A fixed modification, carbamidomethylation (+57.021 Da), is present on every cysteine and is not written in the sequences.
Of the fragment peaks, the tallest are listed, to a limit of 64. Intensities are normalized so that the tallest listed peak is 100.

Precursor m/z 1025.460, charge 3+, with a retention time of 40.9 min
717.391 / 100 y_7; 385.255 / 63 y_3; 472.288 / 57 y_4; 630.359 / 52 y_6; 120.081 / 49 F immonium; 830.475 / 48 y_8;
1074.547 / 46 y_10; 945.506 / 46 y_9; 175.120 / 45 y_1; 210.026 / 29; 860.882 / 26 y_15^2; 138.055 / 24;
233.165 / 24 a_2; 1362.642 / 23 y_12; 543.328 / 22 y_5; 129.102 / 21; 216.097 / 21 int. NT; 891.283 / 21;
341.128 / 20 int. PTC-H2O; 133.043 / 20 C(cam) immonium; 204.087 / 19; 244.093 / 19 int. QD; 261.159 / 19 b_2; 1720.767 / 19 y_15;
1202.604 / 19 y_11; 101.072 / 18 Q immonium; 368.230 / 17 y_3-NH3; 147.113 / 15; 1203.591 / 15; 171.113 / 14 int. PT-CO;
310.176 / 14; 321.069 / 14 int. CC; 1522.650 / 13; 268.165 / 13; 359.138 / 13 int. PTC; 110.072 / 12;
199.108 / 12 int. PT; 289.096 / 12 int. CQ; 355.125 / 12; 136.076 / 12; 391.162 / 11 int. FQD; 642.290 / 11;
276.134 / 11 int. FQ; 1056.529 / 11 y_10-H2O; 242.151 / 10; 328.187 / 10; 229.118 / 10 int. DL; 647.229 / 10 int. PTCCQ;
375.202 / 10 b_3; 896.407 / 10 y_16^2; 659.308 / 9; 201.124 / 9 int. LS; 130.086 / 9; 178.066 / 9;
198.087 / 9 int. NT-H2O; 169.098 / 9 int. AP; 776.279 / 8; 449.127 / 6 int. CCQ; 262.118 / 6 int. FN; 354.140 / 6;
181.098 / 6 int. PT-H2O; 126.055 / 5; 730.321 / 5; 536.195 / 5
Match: IFNTNSSFQDQAPTCCQEDLSSASPLR picked at isotope +1 - 0.85
PTMs: only the fixed ones
Calculated monoisotopic mass: 3072.3553 Da
Cleavages seen: 15 of 26
Source protein: Uncharacterized protein C10orf120 (C10orf120, Q5SQS8)
Position in protein: 33-59
Taxon: Homo sapiens
Observed mass: 3073.358 Da (M+1 peak)
Residues the ladder does not order: I1-F2, T4-Q11, P13-C15, P25-L26

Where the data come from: The sample comes from Homo sapiens. Sample conditions: material: ejaculated spermatozoa. The proteins were cleaved with trypsin. The fragmentation method was HCD.